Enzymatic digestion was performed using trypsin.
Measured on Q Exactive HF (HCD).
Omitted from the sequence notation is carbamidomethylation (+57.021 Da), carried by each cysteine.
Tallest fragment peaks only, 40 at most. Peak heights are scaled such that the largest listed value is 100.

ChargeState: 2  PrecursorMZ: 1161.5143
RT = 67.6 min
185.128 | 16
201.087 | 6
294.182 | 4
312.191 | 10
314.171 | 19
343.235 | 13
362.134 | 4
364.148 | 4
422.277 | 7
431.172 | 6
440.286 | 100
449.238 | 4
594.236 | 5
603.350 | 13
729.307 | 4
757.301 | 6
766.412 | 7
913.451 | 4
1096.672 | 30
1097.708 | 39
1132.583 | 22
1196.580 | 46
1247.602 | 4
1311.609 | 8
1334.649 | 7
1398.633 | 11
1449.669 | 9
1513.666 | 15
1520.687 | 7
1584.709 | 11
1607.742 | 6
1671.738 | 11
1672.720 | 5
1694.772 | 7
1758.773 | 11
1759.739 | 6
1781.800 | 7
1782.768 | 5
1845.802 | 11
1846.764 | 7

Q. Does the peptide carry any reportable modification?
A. Yes, it carries oxidation on M14.

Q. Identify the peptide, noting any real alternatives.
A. LAEYSSSADSDPWM[+15.9949]YYPPVK [almost certain, 99%]

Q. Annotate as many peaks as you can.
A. {"440.286": "y4", "1196.580": "y9", "1132.583": "y9-CH4SO", "314.171": "b3", "185.128": "b2", "1513.666": "y12", "603.350": "y5", "343.235": "y3", "1845.802": "y16", "1758.773": "y15", "1671.738": "y14", "1584.709": "y13", "1398.633": "y11", "1449.669": "y12-CH4SO", "1311.609": "y10", "1694.772": "y15-CH4SO", "1334.649": "y11-CH4SO", "766.412": "y6", "422.277": "y4-H2O", "1781.800": "y16-CH4SO", "431.172": "int PWM[+15.9949]", "757.301": "int PWM[+15.9949]YY", "1607.742": "y14-CH4SO", "201.087": "int AE", "594.236": "int PWM[+15.9949]Y", "913.451": "y7", "294.182": "int PPV", "364.148": "int AEY", "1247.602": "y10-CH4SO"}

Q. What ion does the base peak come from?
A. At m/z 440.286: y4, corresponding to the last 4 residues (PPVK), charge 1+.